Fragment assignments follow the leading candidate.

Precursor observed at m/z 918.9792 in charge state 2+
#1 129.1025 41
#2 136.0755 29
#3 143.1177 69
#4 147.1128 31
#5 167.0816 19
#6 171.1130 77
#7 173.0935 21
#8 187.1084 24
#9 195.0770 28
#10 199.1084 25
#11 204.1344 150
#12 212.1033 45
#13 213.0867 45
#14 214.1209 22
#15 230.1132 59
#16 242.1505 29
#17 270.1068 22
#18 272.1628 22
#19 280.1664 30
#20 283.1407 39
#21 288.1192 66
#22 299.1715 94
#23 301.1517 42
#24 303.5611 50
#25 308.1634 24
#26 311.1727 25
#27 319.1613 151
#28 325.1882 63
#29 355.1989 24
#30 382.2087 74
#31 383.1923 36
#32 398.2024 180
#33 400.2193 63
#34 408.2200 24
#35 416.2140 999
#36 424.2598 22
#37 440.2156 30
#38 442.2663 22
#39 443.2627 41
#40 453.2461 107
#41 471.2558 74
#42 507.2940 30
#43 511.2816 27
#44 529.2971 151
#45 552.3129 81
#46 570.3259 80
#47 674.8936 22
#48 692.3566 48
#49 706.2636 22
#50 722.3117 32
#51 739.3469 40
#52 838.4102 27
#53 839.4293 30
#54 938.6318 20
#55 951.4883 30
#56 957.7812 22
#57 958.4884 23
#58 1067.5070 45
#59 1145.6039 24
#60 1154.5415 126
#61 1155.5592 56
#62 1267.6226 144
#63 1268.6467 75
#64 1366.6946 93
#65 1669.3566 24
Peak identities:
y1 +K: 147.1128
y2 +G: 204.1344
y3 +N(deam): 319.1613
y4 +P: 416.2140
y5 +L: 529.2971
y6 +Y: 692.3566
y7 +F: 839.4293
y9 +NN: 1067.5070
y10 +S: 1154.5415
y11 +L: 1267.6226
y12 +V: 1366.6946
b2 +GL: 171.1130
b3 +Q: 299.1715
b4 +T: 400.2193
b5 +A: 471.2558
b6 +V: 570.3259
b11: 1145.6039
y1-18: 129.1025
y2-17: 187.1084
y3-18: 301.1517
y4-18: 398.2024
b4-18: 382.2087
b4-17: 383.1923
b5-18: 453.2461
b6-18: 552.3129
a2: 143.1177
a5: 443.2627
int TA: 173.0935
int QT-18: 212.1033
int PN(deam): 213.0867
int QT: 230.1132
int LQ: 242.1505
int PN(deam)G: 270.1068
int TAV: 272.1628
immonium Y: 136.0755
Best candidate: GLQTAVLSNNFYLPN(deam)GK
ID confidence: near certain
Modified residues: deamidation on N15; Formula: C83H129N21O26; Theoretical neutral mass: 1835.9418 Da; Error: +1.1 ppm; Share of listed intensity explained: 78%; Protein's organism: Bos taurus; Measured neutral mass: 1835.944 Da

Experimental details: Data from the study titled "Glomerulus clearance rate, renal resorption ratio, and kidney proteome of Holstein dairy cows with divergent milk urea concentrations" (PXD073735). The sample is from Bos taurus. The sample: strain: German Holstein; material: kidney cortex and medulla; medium: total mixed ration, 15% crude protein. Digestion was done with trypsin. Recorded on Q Exactive HF.